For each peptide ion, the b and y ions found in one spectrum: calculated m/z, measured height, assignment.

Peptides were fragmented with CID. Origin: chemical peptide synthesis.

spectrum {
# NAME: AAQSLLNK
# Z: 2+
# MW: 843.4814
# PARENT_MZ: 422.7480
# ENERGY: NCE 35
# mass, RA, Annotation
351.711, 1.00, y6(2+)
574.356, 0.62, y5
702.414, 0.46, y6
374.240, 0.29, y3
261.156, 0.18, y2
471.256, 0.18, b5
143.081, 0.14, b2
271.140, 0.14, b3
387.229, 0.12, y7(2+)
584.340, 0.12, b6
487.324, 0.11, y4
698.383, 0.08, b7
358.172, 0.07, b4
147.113, 0.05, y1
244.166, 0.04, y4(2+)
773.452, 0.02, y7
}

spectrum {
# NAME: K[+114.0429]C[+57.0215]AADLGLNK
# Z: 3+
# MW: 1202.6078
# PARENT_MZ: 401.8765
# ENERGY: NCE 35
# mass, RA, Annotation
387.184, 1.00, b6(2+)
431.261, 0.76, y4
374.240, 0.40, y3
273.129, 0.31, b4(2+)
660.277, 0.24, b5
330.642, 0.20, b5(2+)
545.250, 0.20, b4
415.695, 0.16, b7(2+)
544.345, 0.15, y5
659.372, 0.11, y6
261.156, 0.10, y2
365.708, 0.05, y7(2+)
474.213, 0.05, b3
202.092, 0.03, b2(2+)
216.134, 0.03, y4(2+)
472.237, 0.03, b8(2+)
481.242, 0.03, y9(2+)
529.258, 0.03, b9(2+)
147.113, 0.02, y1
187.624, 0.02, y3(2+)
237.610, 0.02, b3(2+)
730.409, 0.01, y7
830.383, 0.01, b7
}

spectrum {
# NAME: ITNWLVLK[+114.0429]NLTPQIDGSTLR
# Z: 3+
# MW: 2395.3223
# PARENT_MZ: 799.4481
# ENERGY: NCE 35
# mass, RA, Annotation
493.767, 1.00, y9(2+)
986.527, 0.65, y9
544.291, 0.49, y10(2+)
835.465, 0.35, y14(2+)
1410.810, 0.27, b11
648.331, 0.22, y6
727.414, 0.21, b6
761.415, 0.21, y7
884.999, 0.18, y15(2+)
941.541, 0.15, y16(2+)
1082.636, 0.15, b8
705.909, 0.14, b11(2+)
778.923, 0.14, y13(2+)
1087.574, 0.14, y10
533.304, 0.12, y5
1309.763, 0.11, b10
840.498, 0.10, b7
628.345, 0.08, b5
1034.581, 0.08, y17(2+)
515.261, 0.07, b4
657.854, 0.07, y12(2+)
1091.603, 0.07, y18(2+)
889.474, 0.06, y8
655.385, 0.05, b10(2+)
1196.679, 0.05, b9
932.520, 0.04, b15(2+)
329.182, 0.03, b3
598.843, 0.03, b9(2+)
600.833, 0.03, y11(2+)
389.251, 0.02, y3
476.283, 0.02, y4
754.435, 0.02, b12(2+)
818.464, 0.02, b13(2+)
875.007, 0.02, b14(2+)
1142.126, 0.02, y19(2+)
445.241, 0.01, y8(2+)
1004.547, 0.01, b17(2+)
1200.658, 0.01, y11
1314.701, 0.01, y12
}

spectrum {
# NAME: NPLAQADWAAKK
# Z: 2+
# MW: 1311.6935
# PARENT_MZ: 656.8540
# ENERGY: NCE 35
# mass, RA, Annotation
599.833, 1.00, y11(2+)
988.521, 0.94, y9
603.361, 0.80, y5
917.484, 0.65, y8
789.425, 0.50, y7
710.347, 0.45, b7
551.306, 0.42, y10(2+)
325.187, 0.29, b3
718.388, 0.24, y6
396.224, 0.20, b4
595.320, 0.15, b6
1101.605, 0.15, y10
1038.500, 0.13, b10
524.283, 0.12, b5
1166.595, 0.09, b11
417.282, 0.08, y4
967.463, 0.08, b9
212.103, 0.07, b2
346.245, 0.06, y3
583.801, 0.06, b11(2+)
275.208, 0.05, y2
494.764, 0.05, y9(2+)
896.426, 0.05, b8
395.216, 0.02, y7(2+)
459.246, 0.02, y8(2+)
}

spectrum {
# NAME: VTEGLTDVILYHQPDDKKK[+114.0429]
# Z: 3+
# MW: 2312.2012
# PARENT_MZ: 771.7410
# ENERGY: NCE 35
# mass, RA, Annotation
1057.050, 1.00, y17(2+)
992.529, 0.59, y16(2+)
907.476, 0.38, y14(2+)
856.952, 0.18, y13(2+)
964.018, 0.18, y15(2+)
1107.574, 0.18, y18(2+)
749.904, 0.16, y11(2+)
693.362, 0.13, y10(2+)
799.438, 0.12, y12(2+)
671.356, 0.08, b12(2+)
517.346, 0.07, y3
555.289, 0.06, y8(2+)
636.820, 0.06, y9(2+)
500.271, 0.05, b5
747.400, 0.05, y5
844.452, 0.05, y6
601.319, 0.04, b6
632.373, 0.04, y4
716.346, 0.04, b7
815.415, 0.04, b8
898.939, 0.04, b16(2+)
928.499, 0.04, b9
261.156, 0.03, y1
735.385, 0.03, b13(2+)
1027.034, 0.03, b18(2+)
330.166, 0.02, b3
387.187, 0.02, b4
389.251, 0.02, y2
422.730, 0.02, y6(2+)
486.759, 0.02, y7(2+)
841.425, 0.02, b15(2+)
962.986, 0.02, b17(2+)
972.511, 0.02, y7
1041.583, 0.02, b10
316.690, 0.01, y4(2+)
783.912, 0.01, b14(2+)
1341.705, 0.01, b12
}